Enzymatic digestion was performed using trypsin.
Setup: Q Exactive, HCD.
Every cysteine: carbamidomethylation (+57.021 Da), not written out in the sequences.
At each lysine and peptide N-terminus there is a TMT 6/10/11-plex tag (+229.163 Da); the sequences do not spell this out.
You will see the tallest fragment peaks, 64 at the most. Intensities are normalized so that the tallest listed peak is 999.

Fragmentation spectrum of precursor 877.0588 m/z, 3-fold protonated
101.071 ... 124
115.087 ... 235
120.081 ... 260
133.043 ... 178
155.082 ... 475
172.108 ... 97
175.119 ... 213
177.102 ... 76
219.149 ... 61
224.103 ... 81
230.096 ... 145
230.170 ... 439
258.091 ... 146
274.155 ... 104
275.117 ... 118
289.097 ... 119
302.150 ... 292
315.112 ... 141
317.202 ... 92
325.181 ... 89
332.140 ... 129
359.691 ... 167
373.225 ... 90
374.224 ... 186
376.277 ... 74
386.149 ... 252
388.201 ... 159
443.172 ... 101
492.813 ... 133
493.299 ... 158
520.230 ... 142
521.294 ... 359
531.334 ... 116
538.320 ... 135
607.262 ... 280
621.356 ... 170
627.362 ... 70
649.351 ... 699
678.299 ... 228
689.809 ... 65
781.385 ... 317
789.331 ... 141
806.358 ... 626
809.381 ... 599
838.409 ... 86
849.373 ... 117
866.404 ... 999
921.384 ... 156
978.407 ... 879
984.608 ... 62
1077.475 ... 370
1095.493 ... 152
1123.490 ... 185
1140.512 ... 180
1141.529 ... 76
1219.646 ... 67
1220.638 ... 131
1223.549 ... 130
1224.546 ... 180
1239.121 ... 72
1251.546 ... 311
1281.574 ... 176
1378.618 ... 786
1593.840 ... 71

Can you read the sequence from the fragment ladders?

Precursor (3+) at m/z 877.0588: neutral mass 2628.155 Da.

y series, C-terminal residue first, counted from water plus a proton (19.018):
y1 175.119: +156.101 = R
y ion 520.230: +345.111 = an open gap
y ion 607.262: +87.032 = S
y ion 678.299: +71.037 = A
y ion 806.358: +128.059 = Q
y ion 921.384: +115.026 = D
y ion 978.407: +57.023 = G
y ion 1077.475: +99.068 = V
y ion 1224.546: +147.071 = F
y ion 1281.574: +57.028 = G
y ion 1378.618: +97.044 = P
What is left from the last y ion to MH+: 1250.54 = an open gap

b series (read from the N-terminus; start 1.007, a proton):
b2 374.224: +373.217 = a gap consistent with G + S, after taking off the terminal +229.16
b3 521.294: +147.070 = F
b4 649.351: +128.057 = Q
b5 809.381: +160.030 = C(+57.02)
b6 866.404: +57.023 = G
b8 1123.490: +257.086 = a gap consistent with C(+57.02) + P, or E + Q
b9 1251.546: +128.056 = Q

Reading, N- to C-terminus: (373.217 Da)FQCG(257.086 Da)QPGFVGDQAS(345.111 Da)R (unresolved stretches are given as masses).

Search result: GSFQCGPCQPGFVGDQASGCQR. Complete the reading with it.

373.217: (+229.16)-GS, 373.216 by calculation
257.086: PC(+57.02), 257.083 by calculation
345.111: GC(+57.02)Q, 345.111 by calculation
Whole peptide: calculated 2628.147 Da, measured 2628.155.

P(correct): 99%
Identified fragments:
101.071: Imm-Q
120.081: Imm-F
133.043: Imm-C(cam)
155.082: int. GP
175.119: y1
230.096: int. PC-28
230.170: intact tag
258.091: int. PC
289.097: int. QC
302.150: int. PGF
315.112: int. CGP
374.224: b2
386.149: int. PCQ
443.172: int. QCGP
493.299: a3
520.230: y4
521.294: b3
607.262: y5
621.356: a4
649.351: b4
678.299: y6
689.809: y13^2
781.385: a5
789.331: y7-17
806.358: y7
809.381: b5
838.409: a6
849.373: b6-17
866.404: b6
921.384: y8
978.407: y9
1077.475: y10
1095.493: a8
1123.490: b8
1223.549: a9
1224.546: y11
1251.546: b9
1281.574: y12
1378.618: y13